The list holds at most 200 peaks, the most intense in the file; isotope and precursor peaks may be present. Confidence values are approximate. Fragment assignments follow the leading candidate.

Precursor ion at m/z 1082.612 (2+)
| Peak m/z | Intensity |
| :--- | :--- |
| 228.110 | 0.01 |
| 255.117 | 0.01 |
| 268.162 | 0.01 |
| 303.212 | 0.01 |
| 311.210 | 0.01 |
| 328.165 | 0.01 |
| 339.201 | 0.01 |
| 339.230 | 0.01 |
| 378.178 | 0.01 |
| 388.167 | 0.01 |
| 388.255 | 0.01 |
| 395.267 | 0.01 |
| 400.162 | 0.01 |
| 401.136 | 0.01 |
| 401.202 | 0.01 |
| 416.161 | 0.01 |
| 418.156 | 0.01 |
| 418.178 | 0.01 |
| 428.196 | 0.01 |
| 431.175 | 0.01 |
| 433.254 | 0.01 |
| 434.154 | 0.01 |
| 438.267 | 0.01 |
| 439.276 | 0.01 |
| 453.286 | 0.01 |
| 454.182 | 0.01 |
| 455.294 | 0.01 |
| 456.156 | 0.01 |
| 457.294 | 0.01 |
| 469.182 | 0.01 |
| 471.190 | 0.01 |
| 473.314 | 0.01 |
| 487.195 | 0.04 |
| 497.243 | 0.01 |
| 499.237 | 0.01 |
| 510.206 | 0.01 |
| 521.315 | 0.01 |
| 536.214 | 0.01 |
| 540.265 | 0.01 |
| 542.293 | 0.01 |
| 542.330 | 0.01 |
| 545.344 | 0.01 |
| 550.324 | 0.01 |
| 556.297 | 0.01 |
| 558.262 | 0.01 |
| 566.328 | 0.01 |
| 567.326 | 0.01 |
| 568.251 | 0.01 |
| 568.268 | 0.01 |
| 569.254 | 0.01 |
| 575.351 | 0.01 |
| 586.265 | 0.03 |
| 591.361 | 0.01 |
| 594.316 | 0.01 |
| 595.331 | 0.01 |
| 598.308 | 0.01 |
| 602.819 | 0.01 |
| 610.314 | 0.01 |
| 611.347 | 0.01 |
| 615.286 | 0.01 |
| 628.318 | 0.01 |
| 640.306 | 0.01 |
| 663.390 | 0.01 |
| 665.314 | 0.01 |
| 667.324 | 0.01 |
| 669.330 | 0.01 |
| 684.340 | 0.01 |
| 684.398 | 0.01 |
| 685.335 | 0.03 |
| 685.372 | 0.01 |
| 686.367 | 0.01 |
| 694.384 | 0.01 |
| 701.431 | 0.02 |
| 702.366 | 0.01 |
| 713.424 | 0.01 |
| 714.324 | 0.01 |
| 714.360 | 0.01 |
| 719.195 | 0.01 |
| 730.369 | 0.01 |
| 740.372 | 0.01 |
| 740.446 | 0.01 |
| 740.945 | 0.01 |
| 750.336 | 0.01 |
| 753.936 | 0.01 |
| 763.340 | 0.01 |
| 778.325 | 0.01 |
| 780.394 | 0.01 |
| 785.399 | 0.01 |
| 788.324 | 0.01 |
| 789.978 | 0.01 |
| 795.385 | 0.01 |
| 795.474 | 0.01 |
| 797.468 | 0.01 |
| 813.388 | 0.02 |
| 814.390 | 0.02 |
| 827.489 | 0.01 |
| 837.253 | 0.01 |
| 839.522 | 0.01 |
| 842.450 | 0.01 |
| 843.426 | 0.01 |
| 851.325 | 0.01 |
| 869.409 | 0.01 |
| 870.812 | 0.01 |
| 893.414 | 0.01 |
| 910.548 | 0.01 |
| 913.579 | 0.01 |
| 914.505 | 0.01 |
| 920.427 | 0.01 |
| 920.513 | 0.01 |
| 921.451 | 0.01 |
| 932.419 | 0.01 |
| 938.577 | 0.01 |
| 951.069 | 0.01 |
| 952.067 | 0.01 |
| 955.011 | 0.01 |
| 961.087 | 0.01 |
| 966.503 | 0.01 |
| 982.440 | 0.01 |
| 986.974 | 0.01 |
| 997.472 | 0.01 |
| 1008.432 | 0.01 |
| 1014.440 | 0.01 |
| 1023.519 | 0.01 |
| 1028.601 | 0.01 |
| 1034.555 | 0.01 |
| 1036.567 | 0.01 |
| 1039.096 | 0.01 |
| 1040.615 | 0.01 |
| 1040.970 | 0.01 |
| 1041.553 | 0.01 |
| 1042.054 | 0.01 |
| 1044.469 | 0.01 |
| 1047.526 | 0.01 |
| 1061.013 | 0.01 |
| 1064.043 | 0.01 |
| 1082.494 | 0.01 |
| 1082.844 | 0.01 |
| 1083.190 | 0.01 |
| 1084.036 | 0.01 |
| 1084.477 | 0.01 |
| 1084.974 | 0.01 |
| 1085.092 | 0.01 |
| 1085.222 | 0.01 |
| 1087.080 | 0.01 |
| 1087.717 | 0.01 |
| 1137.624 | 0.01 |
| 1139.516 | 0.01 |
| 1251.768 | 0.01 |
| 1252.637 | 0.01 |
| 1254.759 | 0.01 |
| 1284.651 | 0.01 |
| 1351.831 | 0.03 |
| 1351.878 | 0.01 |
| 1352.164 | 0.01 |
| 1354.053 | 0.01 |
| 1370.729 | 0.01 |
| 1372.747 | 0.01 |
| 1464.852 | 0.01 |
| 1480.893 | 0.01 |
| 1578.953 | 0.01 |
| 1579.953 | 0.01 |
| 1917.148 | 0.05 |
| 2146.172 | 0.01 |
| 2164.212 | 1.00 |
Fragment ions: 303.21 [y2+ +KR] | 473.31 [y4+ +GL] | 701.43 [y6+ +ID] | 913.58 [y8+ +LV] | 1028.60 [y9+ +D] | 1351.83 [y12+ +PLL] | 740.45 [y13++ +Q] | 1578.95 [y14+ +V] | 789.98 [y14++] | 839.52 [y15++ +V] | 910.55 [y17++ +AA] | 1917.15 [y18+ +P] | 1039.10 [y19++ +C[+57.0215]] | 416.16 [b4+] | 487.20 [b5+ +A] | 586.27 [b6+ +V] | 685.34 [b7+ +V] | 813.39 [b8+ +Q] | 1023.52 [b10+ +PL] | 684.40 [y6-NH3+] | 469.18 [b5-H2O+] | 568.25 [b6-H2O+] | 667.32 [b7-H2O+] | 795.39 [b8-H2O+] | 893.41 [b9-NH3+] | 388.17 [a4+] | 785.40 [a8+] | 2164.21 [precursor+] | 339.20 [int QPL] | 400.16 [int C[+57.0215]PAA] | 566.33 [int PAAVVQ] | 567.33 [int PAAVVQ M+1] | 740.95 [y13++ M+1] | 814.39 [b8+ M+1] | 1579.95 [y14+ M+1]
Interpretation: SC[+57.0215]PAAVVQPLLDLVIDGLKR
P(correct): 90%
Mods: carbamidomethylation on C2
Calculated mass: 2163.2086 Da
Matched intensity: 79%
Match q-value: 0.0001
Precursor neutral mass: 2163.209 Da

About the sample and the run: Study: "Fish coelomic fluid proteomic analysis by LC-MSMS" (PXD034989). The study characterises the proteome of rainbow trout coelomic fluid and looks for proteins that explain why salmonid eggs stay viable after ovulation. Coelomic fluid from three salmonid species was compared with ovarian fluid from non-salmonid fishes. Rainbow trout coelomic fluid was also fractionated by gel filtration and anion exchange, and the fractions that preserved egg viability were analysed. Proteolytic enzyme: trypsin. Recorded on timsTOF Pro.